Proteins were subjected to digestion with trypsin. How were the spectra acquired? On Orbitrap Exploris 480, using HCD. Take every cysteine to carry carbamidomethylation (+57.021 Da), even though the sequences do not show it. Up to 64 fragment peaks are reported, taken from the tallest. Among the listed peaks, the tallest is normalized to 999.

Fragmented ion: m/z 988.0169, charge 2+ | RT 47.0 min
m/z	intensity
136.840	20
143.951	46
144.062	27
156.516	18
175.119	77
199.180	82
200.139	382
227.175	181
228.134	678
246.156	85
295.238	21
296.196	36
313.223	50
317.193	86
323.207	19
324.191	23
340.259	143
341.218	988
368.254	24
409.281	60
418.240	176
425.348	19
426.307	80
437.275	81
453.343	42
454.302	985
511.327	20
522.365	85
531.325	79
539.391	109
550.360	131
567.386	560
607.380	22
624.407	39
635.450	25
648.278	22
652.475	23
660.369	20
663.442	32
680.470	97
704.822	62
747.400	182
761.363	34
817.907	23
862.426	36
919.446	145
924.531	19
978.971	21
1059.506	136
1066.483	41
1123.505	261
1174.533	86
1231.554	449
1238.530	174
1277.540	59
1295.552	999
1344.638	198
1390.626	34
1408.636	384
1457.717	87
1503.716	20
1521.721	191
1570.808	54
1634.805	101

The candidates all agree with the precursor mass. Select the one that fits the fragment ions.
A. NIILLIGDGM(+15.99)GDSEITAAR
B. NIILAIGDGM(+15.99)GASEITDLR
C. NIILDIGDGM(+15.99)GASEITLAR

(A)
Matching b and y ions: 25 for A, 8 for B and 9 for C.

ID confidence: fairly confident, 90%
Explained peaks: 175.12 is y1 | 199.18 is int II-CO | 200.14 is a2 | 227.18 is int II | 228.13 is b2 | 246.16 is y2 | 313.22 is a3 | 317.19 is y3 | 323.21 is b3-H2O | 324.19 is b3-NH3 | 340.26 is int IIL | 341.22 is b3 | 418.24 is y4 | 426.31 is a4 | 437.28 is b4-NH3 | 453.34 is int IILL | 454.30 is b4 | 531.33 is y5 | 539.39 is a5 | 550.36 is b5-NH3 | 567.39 is b5 | 648.28 is y13(2+) | 652.48 is a6 | 660.37 is y6 | 663.44 is b6-NH3 | 680.47 is b6 | 704.82 is y14(2+) | 747.40 is y7 | 761.36 is y15(2+) | 817.91 is y16(2+) | 862.43 is y8 | 919.45 is y9 | 1059.51 is y11-CH4SO | 1066.48 is y10 | 1123.51 is y11 | 1174.53 is y12-CH4SO | 1231.55 is y13-CH4SO | 1238.53 is y12 | 1277.54 is y13-H2O | 1295.55 is y13 | 1344.64 is y14-CH4SO | 1390.63 is y14-H2O | 1408.64 is y14 | 1457.72 is y15-CH4SO | 1503.72 is y15-H2O | 1521.72 is y15 | 1570.81 is y16-CH4SO | 1634.81 is y16